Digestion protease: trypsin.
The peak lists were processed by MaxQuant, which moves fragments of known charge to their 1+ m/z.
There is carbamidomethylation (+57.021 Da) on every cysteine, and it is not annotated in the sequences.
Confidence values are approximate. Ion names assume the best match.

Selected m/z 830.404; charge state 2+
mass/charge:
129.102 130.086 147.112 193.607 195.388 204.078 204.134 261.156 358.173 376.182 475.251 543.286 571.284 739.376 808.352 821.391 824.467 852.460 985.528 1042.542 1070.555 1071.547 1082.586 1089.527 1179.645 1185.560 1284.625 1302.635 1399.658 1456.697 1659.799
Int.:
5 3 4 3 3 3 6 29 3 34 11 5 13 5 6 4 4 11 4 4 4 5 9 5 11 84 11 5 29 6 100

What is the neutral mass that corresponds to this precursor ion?
Taking the proton mass 1.00728 off the m/z and then multiplying by 2 gives 1658.793 Da.

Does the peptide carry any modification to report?
Yes. Modification(s): deamidation on N13.

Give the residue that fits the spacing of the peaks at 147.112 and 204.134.
For a gap of 57.022, the match is glycine (G), with residue mass 57.021.

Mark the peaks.
a2 (129.102); y1-NH3 (130.086); y1 (147.112); y2 (204.134); y3 (261.156); y4-H2O (358.173); y4 (376.182); y5 (475.251); a5 (543.286); b5 (571.284); b7 (739.376); y8 (808.352); prec-H2O++ (821.391); a8 (824.467); b8 (852.460); y11 (1089.527); b11 (1185.560); b12 (1284.625); b13 (1399.658); b14 (1456.697); prec (1659.799)

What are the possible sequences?
VGREEPAISMDVN[Deamidated]GGK (prob. 0.99)

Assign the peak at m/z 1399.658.
The ion b13 gives the peak at m/z 1399.658; it corresponds to the first 13 residues (VGREEPAISMDVN), charge 1+.